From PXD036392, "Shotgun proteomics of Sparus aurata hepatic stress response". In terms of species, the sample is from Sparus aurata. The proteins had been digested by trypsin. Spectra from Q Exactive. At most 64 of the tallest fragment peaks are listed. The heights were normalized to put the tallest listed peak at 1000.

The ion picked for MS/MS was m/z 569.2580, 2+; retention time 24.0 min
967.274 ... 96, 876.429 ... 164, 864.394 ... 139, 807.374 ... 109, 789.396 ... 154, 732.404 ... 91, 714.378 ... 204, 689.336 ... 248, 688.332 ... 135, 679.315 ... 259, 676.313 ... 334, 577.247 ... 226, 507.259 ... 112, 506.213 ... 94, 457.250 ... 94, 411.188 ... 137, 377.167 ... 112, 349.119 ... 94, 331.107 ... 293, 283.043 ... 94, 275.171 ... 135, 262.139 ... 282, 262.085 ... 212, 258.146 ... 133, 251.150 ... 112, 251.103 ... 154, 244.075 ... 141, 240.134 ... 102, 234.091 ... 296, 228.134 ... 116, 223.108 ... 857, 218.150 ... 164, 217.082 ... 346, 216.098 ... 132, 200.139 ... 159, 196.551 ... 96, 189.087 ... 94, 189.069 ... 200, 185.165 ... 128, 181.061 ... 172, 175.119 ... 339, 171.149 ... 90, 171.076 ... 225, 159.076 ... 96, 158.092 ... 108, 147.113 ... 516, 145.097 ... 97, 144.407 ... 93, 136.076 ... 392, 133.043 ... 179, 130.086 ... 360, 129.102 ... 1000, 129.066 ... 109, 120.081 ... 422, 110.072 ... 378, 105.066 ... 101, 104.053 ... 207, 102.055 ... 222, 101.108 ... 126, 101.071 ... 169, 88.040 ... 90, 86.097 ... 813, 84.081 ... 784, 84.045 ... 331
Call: C(cam)TSIVAEDDK [almost certain, 99%]
Error: -0.4 ppm
Explained intensity: 47%
Protein match: Acid ceramidase (ASAH1, A0A671Y9I3)
Taxon: Sparus aurata
Neutral mass: 1136.501 Da
Annotated peaks: y(1) 147.113; y(2) 262.139; y(3) 377.167; y(4) 506.213; y(5) 577.247; y(6) 676.313; y(7) 789.396; y(8) 876.429; b(2) 262.085; b(3) 349.119; y(1)-H2O 129.102; y(1)-NH3 130.086; b(2)-H2O 244.075; b(3)-H2O 331.107; a(1) 133.043; a(2) 234.091; E-H2O immonium 84.045; K-NH3 immonium 84.081; L/I immonium 86.097; D immonium 88.040; K immonium 101.108; E immonium 102.055